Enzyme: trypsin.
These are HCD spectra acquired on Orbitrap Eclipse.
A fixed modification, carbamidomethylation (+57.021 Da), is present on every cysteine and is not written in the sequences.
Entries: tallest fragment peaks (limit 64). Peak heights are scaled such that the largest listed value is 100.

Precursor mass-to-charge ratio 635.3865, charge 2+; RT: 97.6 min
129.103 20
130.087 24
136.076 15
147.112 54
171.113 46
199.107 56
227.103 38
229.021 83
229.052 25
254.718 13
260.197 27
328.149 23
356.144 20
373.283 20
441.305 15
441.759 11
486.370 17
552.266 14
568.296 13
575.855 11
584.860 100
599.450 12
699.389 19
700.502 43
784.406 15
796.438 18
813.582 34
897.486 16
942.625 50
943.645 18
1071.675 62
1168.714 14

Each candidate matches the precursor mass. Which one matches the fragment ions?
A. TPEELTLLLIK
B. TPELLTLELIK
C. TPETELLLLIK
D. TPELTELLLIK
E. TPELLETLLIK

TPEELTLLLIK, listed as A. Matched ions (b and y): 15 for A, 10 for B, 13 for C, 13 for D and 12 for E.

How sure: 99%
Peak annotations: 584.86 -> y_10 2+; 1071.68 -> y_9; 199.11 -> b_2; 147.11 -> y_1; 942.63 -> y_8; 171.11 -> a_2; 700.50 -> y_6; 227.10 -> internal-PE; 813.58 -> y_7; 260.20 -> y_2; 130.09 -> y_1-NH3; 328.15 -> b_3; 356.14 -> internal-PEE; 129.10 -> y_1-H2O; 373.28 -> y_3; 486.37 -> y_4; 897.49 -> b_8; 441.31 -> internal-LTLL; 784.41 -> b_7; 552.27 -> b_5-H2O; 1168.71 -> y_10; 599.45 -> y_5; 575.86 -> y_10-H2O 2+